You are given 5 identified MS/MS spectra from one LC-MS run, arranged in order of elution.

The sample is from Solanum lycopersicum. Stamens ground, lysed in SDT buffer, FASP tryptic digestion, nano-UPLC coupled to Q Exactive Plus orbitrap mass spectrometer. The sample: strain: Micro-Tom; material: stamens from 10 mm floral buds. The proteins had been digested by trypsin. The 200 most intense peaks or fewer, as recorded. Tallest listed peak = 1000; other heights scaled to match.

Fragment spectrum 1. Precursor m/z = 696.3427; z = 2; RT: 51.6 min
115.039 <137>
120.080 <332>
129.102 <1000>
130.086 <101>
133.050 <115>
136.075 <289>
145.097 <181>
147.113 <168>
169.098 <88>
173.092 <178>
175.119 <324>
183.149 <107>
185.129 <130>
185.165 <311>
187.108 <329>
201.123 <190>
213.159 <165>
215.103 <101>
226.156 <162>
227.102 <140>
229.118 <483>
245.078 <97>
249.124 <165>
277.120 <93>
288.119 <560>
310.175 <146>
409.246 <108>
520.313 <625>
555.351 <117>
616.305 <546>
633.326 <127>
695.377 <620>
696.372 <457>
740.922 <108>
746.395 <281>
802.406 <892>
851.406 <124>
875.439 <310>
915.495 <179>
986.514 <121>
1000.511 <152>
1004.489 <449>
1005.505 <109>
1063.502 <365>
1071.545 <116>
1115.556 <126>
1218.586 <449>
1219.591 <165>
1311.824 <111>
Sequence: FEEAISVPESQR
Probability correct: 95%
Matched intensity: 22% | Protein's organism: Solanum lycopersicum | Measured neutral mass: 1390.671 Da
Identified fragments: 120.08 Imm-F; 175.12 y1; 249.12 a2; 277.12 b2; 616.31 y5; 802.41 y7; 915.50 y8; 986.51 y9; 1115.56 y10

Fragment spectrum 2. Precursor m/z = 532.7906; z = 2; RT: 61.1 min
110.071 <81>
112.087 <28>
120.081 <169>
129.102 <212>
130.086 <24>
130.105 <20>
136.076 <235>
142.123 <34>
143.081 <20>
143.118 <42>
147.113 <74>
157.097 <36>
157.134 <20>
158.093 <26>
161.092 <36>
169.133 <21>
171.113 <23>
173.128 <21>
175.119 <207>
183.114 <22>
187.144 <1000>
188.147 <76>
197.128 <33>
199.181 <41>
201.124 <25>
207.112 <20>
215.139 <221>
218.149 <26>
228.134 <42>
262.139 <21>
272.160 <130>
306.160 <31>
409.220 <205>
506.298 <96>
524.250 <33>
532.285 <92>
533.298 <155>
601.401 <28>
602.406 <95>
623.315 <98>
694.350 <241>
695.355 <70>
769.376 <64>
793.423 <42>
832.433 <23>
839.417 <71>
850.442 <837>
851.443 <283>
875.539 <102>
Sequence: TIGVAVDFSR
Probability correct: 99%
Matched intensity: 74% | Protein's organism: Solanum lycopersicum | Measured neutral mass: 1063.567 Da
Identified fragments: 112.09 Imm-R-NH3; 120.08 Imm-F; 129.10 internal GV-CO; 130.11 internal GV-CO M+1; 143.12 internal IG-CO; 157.10 internal GV; 158.09 y1-NH3; 171.11 internal IG; 175.12 y1; 187.14 a2; 188.15 a2 M+1; 197.13 b2-H2O; 215.14 b2; 228.13 internal GVA; 272.16 b3; 409.22 y3; 524.25 y4; 623.32 y5; 694.35 y6; 695.36 y6 M+1; 793.42 y7; 832.43 y8-H2O; 850.44 y8; 851.44 y8 M+1

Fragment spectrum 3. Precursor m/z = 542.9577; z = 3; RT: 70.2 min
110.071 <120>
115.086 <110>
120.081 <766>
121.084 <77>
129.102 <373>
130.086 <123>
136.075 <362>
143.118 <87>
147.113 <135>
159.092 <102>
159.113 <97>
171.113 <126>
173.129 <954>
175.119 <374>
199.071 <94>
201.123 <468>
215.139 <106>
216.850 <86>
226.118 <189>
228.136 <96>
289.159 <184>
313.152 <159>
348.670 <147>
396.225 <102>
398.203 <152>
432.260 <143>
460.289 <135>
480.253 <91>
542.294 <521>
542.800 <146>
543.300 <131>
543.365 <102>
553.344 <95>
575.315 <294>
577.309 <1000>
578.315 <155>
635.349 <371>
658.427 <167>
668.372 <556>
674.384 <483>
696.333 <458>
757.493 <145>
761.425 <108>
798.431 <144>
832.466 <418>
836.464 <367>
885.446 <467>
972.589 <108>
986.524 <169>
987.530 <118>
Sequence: QAAEPQAVAALPTFGR
Probability correct: 90%
Matched intensity: 30% | Protein's organism: Solanum lycopersicum | Measured neutral mass: 1625.851 Da
Identified fragments: 120.08 Imm-F; 121.08 Imm-F M+1; 175.12 y1; 289.16 y5^2+; 396.23 internal PQAV; 480.25 y4; 577.31 y5; 578.32 y5 M+1; 696.33 b7; 761.43 y7; 832.47 y8

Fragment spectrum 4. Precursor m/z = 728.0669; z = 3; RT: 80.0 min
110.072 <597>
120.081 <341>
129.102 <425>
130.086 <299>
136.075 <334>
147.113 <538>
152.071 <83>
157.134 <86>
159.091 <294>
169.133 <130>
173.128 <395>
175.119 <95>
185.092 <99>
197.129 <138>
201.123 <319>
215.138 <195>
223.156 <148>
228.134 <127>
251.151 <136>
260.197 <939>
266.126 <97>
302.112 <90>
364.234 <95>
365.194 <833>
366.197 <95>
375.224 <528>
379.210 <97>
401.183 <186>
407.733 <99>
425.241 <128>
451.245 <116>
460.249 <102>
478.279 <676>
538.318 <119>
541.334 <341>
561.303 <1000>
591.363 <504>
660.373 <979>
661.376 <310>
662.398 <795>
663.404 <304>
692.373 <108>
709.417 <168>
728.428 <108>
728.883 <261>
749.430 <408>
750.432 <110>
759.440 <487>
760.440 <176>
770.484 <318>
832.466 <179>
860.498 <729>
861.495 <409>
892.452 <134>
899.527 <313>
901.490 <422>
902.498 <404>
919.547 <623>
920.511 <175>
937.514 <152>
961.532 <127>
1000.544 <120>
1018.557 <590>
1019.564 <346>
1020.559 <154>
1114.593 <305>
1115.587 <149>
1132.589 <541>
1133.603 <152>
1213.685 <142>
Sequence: VQHILASTSLNGTTVVWDLK
Probability correct: 99%
Matched intensity: 66% | Protein's organism: Solanum lycopersicum | Measured neutral mass: 2181.179 Da
Identified fragments: 110.07 Imm-H; 129.10 y1-H2O; 130.09 y1-NH3; 147.11 y1; 159.09 Imm-W; 173.13 internal SL-CO; 201.12 internal SL; 223.16 internal HI-CO; 228.13 b2; 251.15 internal HI; 260.20 y2; 266.13 internal QH; 302.11 internal WD; 364.23 internal HIL; 365.19 b3; 366.20 b3 M+1; 375.22 y3; 379.21 internal QHI; 401.18 internal VWD; 460.25 b9-H2O^2+; 478.28 b4; 561.30 y4; 591.36 b5; 660.37 y5; 661.38 y5 M+1; 662.40 b6; 663.40 b6 M+1; 749.43 b7; 750.43 b7 M+1; 759.44 y6; 760.44 y6 M+1; 832.47 b8-H2O; 937.51 b9; 961.53 y8; 1000.54 y9-H2O; 1018.56 y9; 1019.56 y9 M+1; 1020.56 y9 M+2; 1114.59 y10-H2O; 1115.59 y10-H2O M+1

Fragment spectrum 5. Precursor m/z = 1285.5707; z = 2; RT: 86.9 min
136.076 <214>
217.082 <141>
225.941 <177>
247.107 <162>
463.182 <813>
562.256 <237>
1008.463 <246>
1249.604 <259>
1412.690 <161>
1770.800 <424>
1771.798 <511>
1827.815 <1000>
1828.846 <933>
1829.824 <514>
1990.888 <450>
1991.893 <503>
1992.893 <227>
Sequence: DTYTVYGPC(cam)TYQIC(cam)YAYLYR
Probability correct: 90%
Matched intensity: 72% | Protein's organism: Solanum lycopersicum | Measured neutral mass: 2569.127 Da
Identified fragments: 136.08 Imm-Y; 217.08 b2; 463.18 b4-H2O; 562.26 b5-H2O; 1008.46 y7; 1249.60 y9; 1770.80 y13; 1771.80 y13 M+1; 1827.82 y14; 1990.89 y15; 1991.89 y15 M+1; 1992.89 y15 M+2